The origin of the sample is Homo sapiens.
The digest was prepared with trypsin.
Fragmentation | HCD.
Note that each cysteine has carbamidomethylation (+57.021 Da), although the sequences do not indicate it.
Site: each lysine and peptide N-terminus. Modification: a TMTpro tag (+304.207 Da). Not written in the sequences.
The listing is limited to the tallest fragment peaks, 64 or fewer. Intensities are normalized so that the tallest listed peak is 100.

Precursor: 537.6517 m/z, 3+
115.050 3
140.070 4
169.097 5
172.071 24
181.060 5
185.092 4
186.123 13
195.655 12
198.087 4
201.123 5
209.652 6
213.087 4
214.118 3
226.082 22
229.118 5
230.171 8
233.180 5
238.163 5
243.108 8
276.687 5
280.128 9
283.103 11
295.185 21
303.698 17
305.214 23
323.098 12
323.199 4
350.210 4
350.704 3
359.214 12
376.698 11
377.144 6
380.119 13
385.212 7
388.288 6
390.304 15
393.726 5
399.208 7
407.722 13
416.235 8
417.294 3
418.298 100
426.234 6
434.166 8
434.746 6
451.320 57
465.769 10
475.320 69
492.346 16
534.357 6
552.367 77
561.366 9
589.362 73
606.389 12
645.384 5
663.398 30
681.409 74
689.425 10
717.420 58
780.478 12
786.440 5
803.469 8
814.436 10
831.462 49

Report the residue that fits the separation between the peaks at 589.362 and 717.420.
A difference of 128.058 is observed; it matches glutamine (Q), residue mass 128.059.

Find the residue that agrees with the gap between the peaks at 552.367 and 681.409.
The two peaks differ by 129.042; this matches glutamate (E), residue mass 129.043.

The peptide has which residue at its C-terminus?
The residue is lysine (K).

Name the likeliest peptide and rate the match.
LGNQNVETK
Confidence in the match: high

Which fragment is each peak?
451.32 -> y1 +K | 552.37 -> y2 +T | 276.69 -> y2(2+) | 681.41 -> y3 +E | 780.48 -> y4 +V | 418.30 -> b1 +L | 475.32 -> b2 +G | 589.36 -> b3 +N | 717.42 -> b4 +Q | 831.46 -> b5 +N | 534.36 -> y2-18 | 663.40 -> y3-18 | 814.44 -> b5-17 | 390.30 -> a1 | 561.37 -> a3 | 689.43 -> a4 | 803.47 -> a5 | 172.07 -> internal GN | 186.12 -> internal NV-28 | 201.12 -> internal VE-28 | 214.12 -> internal NV | 229.12 -> internal VE | 243.11 -> internal NQ | 305.21 -> whole tag

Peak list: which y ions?
y1, y2, y3 and y4.

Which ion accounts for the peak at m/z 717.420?
That's b4 at m/z 717.420, in other words the first 4 residues (LGNQ), charge 1+.

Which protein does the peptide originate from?
m-AAA protease-interacting protein 1, mitochondrial (MAIP1, Q8WWC4), residues 250 to 258.